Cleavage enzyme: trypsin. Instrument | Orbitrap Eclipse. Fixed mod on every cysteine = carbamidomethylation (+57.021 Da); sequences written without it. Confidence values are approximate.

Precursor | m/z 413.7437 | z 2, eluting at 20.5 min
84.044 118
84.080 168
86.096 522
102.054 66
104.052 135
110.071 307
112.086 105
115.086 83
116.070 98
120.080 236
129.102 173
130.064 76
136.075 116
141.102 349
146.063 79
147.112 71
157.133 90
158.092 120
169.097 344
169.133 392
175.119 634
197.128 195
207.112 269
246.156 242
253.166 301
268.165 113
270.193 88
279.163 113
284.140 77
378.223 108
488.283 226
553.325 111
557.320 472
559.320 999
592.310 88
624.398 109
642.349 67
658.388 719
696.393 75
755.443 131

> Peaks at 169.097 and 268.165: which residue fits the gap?
Taking the difference yields 99.068, in agreement with valine (V), residue mass 99.068.

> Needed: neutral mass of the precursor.
First m/z − 1.00728, then × 2: 825.473 Da.

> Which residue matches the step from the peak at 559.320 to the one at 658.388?
The gap equals 99.068 and corresponds to valine (V), which has a residue mass of 99.068.

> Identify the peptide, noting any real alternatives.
{"APVAIEAR": 0.99}

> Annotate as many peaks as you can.
* 175.119 = y1
* 246.156 = y2
* 488.283 = y4
* 559.320 = y5
* 658.388 = y6
* 755.443 = y7
* 378.223 = y7^2
* 169.097 = b2
* 268.165 = b3
* 158.092 = y1-NH3
* 141.102 = a2
* 169.133 = internal-PV-CO
* 197.128 = internal-PV
* 84.044 = imm E-H2O
* 86.096 = imm L/I
* 102.054 = imm E
* 112.086 = imm R-NH3

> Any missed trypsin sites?
The peptide contains none.

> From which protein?
Fms-interacting protein (TGME49_229750, S8GB77), residues 492 to 499.

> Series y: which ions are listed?
y1, y2, y4, y5, y6 and y7.